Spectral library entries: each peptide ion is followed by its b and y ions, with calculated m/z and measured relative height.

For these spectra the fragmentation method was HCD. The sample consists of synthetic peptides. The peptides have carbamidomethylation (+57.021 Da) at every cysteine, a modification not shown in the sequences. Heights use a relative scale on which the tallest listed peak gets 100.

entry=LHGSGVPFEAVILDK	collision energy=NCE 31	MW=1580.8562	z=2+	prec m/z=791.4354
                mz relative abundance                Ion
--------------------------------------------------------
          1435.758                  1                b14
          1331.721                 50                y13
          1320.731                  2                b13
          1274.699                  8                y12
          1207.647                  7                b12
          1187.667                  8                y11
          1130.646                  4                y10
          1094.563                 16                b11
          1031.577                 67                 y9
           995.495                 13                b10
           934.524                  2                 y8
           924.457                  4                 b9
           795.415                  1                 b8
           787.456                  4                 y7
           734.893                 34              y14^2
           658.413                  9                 y6
           648.346                  1                 b7
           587.376                  8                 y5
           551.294                 52                 b6
           547.785                  4              b11^2
           498.251                 14              b10^2
           488.308                 21                 y4
           462.732                  8               b9^2
           452.225                  8                 b5
           395.204                  5                 b4
           375.224                 22                 y3
           324.677                  1               b7^2
           308.172                 19                 b3
           262.140                 20                 y2
           251.150                100                 b2
           147.113                 11                 y1
END

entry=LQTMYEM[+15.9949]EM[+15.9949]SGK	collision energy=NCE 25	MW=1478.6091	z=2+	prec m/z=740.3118
                mz relative abundance                Ion
--------------------------------------------------------
          1238.474                100                y10
          1137.426                 33                 y9
          1006.386                 46                 y8
           843.322                 26                 y7
           766.344                  2                 b6
           714.280                 13                 y6
           683.770                  9              y11^2
           619.741                 12              y10^2
           567.244                  3                 y5
           438.202                  3                 y4
           343.198                 25                 b3
           291.166                  7                 y3
           242.150                 66                 b2
           204.134                  3                 y2
END

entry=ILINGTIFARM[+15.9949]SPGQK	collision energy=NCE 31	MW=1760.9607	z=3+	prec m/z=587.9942
                mz relative abundance                Ion
--------------------------------------------------------
          1037.520                  8                 y9
           824.946                 30              y15^2
           768.404                100              y14^2
           711.862                 76              y13^2
           663.313                  3                 y6
           654.840                 31              y12^2
           626.329                  7              y11^2
           575.805                  5              y10^2
           519.263                  9               y9^2
           516.278                  2                 y5
           429.246                 12                 y4
           340.259                  3                 b3
           275.171                  3                 y2
           227.175                 66                 b2
           147.113                 27                 y1
END